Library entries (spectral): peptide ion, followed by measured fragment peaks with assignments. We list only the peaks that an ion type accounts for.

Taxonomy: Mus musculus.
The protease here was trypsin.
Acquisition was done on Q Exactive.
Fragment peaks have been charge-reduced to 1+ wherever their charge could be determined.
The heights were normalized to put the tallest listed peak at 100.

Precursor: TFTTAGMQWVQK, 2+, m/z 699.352
120.081 <25.1> (Imm-F)
129.102 <29.1> (y1-H2O)
130.087 <16.5> (y1-NH3)
147.113 <24.3> (y1)
159.092 <7.8> (Imm-W)
221.128 <100.0> (a2)
249.123 <29.8> (b2)
257.161 <8.5> (y2-H2O)
258.143 <10.1> (y2-NH3)
275.170 <10.5> (y2)
317.127 <6.6> (internal GMQ)
332.160 <7.1> (b3-H2O)
350.172 <7.1> (b3)
374.240 <10.3> (y3)
560.320 <10.4> (y4)
876.440 <21.7> (y7)
947.475 <15.9> (y8)
1048.521 <8.5> (y9)
1149.567 <12.9> (y10)
Confidence: good